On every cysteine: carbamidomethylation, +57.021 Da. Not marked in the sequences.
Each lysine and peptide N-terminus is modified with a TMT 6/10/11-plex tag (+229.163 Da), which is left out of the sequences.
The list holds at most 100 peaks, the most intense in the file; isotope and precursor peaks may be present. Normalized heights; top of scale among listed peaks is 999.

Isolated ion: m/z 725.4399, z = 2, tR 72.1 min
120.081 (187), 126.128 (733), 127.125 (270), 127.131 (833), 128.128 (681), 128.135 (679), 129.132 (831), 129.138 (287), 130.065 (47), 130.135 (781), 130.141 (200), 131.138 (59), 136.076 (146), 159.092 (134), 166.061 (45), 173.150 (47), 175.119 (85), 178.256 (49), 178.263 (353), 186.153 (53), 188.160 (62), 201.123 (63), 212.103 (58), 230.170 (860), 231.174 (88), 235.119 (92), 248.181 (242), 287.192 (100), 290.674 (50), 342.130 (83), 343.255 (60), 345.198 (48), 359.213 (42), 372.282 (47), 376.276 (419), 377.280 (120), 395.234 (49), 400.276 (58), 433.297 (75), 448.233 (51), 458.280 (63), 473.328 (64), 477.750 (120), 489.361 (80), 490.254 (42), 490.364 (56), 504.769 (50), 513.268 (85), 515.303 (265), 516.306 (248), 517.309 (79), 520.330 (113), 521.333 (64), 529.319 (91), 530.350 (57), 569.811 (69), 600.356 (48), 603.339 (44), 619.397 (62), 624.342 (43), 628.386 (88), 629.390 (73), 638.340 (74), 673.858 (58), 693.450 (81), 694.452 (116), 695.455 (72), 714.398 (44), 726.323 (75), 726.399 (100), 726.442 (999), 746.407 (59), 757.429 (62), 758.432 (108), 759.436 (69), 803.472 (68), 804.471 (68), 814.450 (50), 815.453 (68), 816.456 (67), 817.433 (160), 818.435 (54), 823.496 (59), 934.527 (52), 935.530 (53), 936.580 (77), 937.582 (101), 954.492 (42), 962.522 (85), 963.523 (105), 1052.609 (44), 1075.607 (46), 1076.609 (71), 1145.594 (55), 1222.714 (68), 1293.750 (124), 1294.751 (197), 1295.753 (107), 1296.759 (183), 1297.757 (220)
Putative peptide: GLDLEGFLK
Certainty: almost certain
PTMs: only the fixed ones; Molecular formula: C62[13C]8H114N12[15N]2O18; Calculated mass: 1448.8645 Da; Matched intensity: 53%; Backbone bonds with an ion: 8 of 8
Annotation: 376.276 is y(1), 489.361 is y(2), 693.450 is y(4), 287.192 is b(1), 400.276 is b(2), 515.303 is b(3), 628.386 is b(4), 757.429 is b(5), 814.450 is b(6), 619.397 is y(3)-17, 372.282 is a(2), 120.081 is F immonium, 230.170 is whole tag, 126.128 is reporter, 127.125 is reporter, 127.131 is reporter, 128.128 is reporter, 128.135 is reporter, 129.132 is reporter, 129.138 is reporter, 130.135 is reporter, 130.141 is reporter, 131.138 is reporter, 231.174 is whole tag isotope, 377.280 is y(1) isotope, 629.390 is b(4) isotope

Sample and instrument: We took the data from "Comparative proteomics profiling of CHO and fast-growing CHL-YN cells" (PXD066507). Species of origin: Cricetulus griseus. Recorded for this sample: tmt channels: CHO-K1-IgG cells, CHL-YN-IgG cells, lung tissue (triplicates); fraction: 12. The peptides result from digestion with trypsin. Note that the data were acquired on Orbitrap Fusion Lumos with HCD fragmentation.